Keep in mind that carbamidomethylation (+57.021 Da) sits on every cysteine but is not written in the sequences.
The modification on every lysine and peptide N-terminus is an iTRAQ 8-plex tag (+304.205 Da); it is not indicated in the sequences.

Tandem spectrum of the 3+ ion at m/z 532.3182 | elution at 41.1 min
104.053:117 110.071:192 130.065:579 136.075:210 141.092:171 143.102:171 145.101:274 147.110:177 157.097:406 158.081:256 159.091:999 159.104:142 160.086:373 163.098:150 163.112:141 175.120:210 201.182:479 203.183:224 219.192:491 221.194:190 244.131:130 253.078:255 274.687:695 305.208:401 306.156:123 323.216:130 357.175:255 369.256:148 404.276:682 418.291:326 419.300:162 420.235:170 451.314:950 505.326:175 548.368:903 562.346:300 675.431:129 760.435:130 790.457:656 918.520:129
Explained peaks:
- 451.31: y1 +K
- 548.37: y2 +P
- 274.69: y2^2+
- 404.28: b1 +V
- 505.33: b2 +T
- 562.35: b3 +G
- 675.43: b4 +I
- 790.46: b5 +D
- 159.09: immonium W
Possible peptides:
  VTGIDWAPK, 99%
Modified residues: only the fixed ones
Intensity explained: 43%
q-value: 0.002
Protein match: Actin-related protein 2/3 complex subunit (C7M84_002314, A0A3R7N738)
Location: 56-64
Order not fixed by the main ion series: W6-A7

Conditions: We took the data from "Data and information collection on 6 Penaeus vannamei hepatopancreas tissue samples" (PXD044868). The sample derives from Penaeus vannamei. Recorded for this sample: material: hepatopancreas; treatment: white spot syndrome virus infection; time: 12 h post infection. For digestion, trypsin was used. Instrument: Q Exactive HF.